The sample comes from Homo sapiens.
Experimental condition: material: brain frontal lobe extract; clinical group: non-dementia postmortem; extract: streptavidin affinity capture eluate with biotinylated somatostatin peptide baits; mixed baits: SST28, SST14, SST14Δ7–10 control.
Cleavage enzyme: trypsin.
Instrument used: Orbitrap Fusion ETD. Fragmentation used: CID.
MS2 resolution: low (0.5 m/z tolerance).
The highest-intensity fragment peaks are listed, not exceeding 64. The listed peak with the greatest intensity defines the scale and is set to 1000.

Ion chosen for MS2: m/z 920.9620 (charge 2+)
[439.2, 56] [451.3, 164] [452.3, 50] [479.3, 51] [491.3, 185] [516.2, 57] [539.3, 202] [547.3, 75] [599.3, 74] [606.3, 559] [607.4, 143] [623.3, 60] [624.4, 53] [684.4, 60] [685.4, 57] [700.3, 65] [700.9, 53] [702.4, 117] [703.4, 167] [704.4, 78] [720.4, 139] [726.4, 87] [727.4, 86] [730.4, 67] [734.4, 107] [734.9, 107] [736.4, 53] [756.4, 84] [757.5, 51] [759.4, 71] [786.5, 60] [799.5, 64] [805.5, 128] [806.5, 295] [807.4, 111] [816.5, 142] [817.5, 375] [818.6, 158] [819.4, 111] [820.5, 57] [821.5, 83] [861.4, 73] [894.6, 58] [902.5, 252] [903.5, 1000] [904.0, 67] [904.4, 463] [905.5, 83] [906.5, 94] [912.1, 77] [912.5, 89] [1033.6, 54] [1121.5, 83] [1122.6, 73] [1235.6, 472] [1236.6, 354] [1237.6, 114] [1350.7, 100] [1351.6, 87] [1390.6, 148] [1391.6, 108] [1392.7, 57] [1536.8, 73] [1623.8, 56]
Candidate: [iTRAQ8plex]-ADDPTMGEGPDK[iTRAQ8plex] (99%)
PTMs: an iTRAQ 8-plex tag on the N-terminus and an iTRAQ 8-plex tag on K12
Molecular formula: C63[13C]14H125N19[15N]2O28S
Calculated mass: 1839.9134 Da
Cleavages seen: 6 of 11
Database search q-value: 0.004
Order taken from the database: A1-D2, T5-M6, G7-E8, G9-D11
Peak identities: [(606.3, "b3"), (1235.6, "y9"), (1236.6, "y9 13C"), (491.3, "b2"), (703.4, "b4"), (451.3, "y1"), (1390.6, "b11"), (607.4, "b3 13C"), (720.4, "y4"), (702.4, "y4-H2O"), (1391.6, "b11 13C"), (1350.7, "y10"), (906.5, "y6"), (1351.6, "y10 13C"), (1121.5, "b8"), (704.4, "b4 13C"), (912.1, "precursor-H2O^2"), (1122.6, "b8 13C"), (786.5, "b5-H2O"), (452.3, "y1 13C")]